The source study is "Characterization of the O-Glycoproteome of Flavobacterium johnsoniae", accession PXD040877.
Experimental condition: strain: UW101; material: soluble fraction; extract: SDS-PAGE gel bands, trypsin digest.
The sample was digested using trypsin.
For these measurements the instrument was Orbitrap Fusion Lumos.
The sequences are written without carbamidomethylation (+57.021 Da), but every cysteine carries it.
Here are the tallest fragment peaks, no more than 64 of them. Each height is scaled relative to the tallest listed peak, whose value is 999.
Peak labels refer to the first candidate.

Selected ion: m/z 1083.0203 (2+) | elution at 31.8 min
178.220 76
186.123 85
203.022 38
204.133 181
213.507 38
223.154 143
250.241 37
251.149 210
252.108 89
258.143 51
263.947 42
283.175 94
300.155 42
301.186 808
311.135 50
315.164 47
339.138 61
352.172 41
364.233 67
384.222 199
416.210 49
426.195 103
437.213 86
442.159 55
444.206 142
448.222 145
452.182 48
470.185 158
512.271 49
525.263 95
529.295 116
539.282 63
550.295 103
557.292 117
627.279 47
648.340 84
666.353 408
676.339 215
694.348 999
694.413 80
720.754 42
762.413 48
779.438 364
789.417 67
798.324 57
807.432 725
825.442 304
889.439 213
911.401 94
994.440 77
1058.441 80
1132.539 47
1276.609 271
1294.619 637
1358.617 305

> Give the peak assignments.
  186.123 y2-H2O
  204.133 y2
  223.154 int(IH-CO)
  251.149 int(IH)
  258.143 b3
  283.175 y3-H2O
  300.155 int(IGE)
  301.186 y3
  315.164 b4
  364.233 int(IHI)
  384.222 y4-CH4SO
  416.210 a5
  426.195 b5-H2O
  437.213 int(GEIH)
  444.206 b5
  448.222 y4
  470.185 int(PENE)
  529.295 a6
  539.282 b6-H2O
  557.292 b6
  648.340 y6
  666.353 a7
  676.339 b7-H2O
  694.348 b7
  779.438 a8
  789.417 b8-H2O
  807.432 b8
  825.442 y9-CH4SO
  889.439 y9
  1276.609 b12
  1294.619 y13-CH4SO
  1358.617 y13

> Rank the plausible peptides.
- SGIGEIHIPENEPGSSIM(ox)PGK: 0.99

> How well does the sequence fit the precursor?
theoretical_mz=1083.0308; error=-9.7 ppm.